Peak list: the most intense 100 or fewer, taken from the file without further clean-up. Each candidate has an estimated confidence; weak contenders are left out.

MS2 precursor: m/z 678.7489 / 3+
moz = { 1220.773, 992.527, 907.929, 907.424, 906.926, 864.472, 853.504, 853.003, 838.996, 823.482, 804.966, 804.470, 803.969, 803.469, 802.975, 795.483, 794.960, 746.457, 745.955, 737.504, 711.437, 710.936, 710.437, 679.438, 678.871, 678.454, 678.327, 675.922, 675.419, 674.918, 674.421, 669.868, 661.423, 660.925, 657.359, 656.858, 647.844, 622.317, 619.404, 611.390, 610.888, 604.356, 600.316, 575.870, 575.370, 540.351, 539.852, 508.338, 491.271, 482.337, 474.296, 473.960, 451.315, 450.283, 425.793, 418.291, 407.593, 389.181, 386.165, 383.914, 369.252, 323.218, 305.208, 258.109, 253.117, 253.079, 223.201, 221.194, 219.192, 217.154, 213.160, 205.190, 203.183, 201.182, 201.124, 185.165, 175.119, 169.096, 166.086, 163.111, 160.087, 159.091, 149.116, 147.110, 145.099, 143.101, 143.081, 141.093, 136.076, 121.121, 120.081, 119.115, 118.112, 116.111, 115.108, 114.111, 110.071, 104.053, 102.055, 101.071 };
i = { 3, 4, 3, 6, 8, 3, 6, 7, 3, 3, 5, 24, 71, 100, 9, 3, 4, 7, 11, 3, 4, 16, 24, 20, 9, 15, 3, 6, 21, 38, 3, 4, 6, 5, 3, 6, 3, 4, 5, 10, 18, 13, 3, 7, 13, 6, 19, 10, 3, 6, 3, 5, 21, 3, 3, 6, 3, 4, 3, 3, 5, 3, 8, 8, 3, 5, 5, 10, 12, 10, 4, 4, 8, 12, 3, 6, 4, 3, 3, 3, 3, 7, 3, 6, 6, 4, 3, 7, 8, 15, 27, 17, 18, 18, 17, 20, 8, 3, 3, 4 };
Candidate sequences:
- (+304.21)-K(+304.21)LLDAAQAADVLVV (0.99)
Chemical formula: C78[13C]14H160N22[15N]2O26; Precursor mass error: -4.8 ppm; Matched intensity: 60%; From protein: GH5 family protein GH5E (C7M84_015683, A0A423SQ44); Location: 168-181; Measured neutral mass: 2033.225 Da
Peak identities: immonium Q = 101.071; tag reporter = 114.111; tag reporter = 115.108; tag reporter = 116.111; tag reporter = 118.112; tag reporter = 119.115; tag reporter = 121.121; int. AA = 143.081; y2 = 217.154; intact tag = 305.208; b1^2 = 369.252; int. DAAQ = 386.165; b2^2 = 425.793; b3^2 = 482.337; b4^2 = 539.852; b4^2+i = 540.351; b5^2 = 575.370; b5^2+i = 575.870; b6^2 = 610.888; b6^2+i = 611.390; b7^2 = 674.918; b7^2+i = 675.419; b7^2+2i = 675.922; b8^2 = 710.437; b8^2+i = 710.936; b8^2+2i = 711.437; b1 = 737.504; b9^2 = 745.955; b9^2+i = 746.457; b10-17^2 = 794.960; b10^2 = 803.469; b10^2+i = 803.969; b10^2+2i = 804.470; b10^2+3i = 804.966; b11^2 = 853.003; b11^2+i = 853.504; b6 = 1220.773

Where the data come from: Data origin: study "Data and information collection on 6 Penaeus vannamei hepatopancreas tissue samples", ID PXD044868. Species sampled: Penaeus vannamei. Experimental condition: material: hepatopancreas; treatment: white spot syndrome virus infection; time: 12 h post infection. The sample was digested using trypsin. The measurements were made on Q Exactive HF.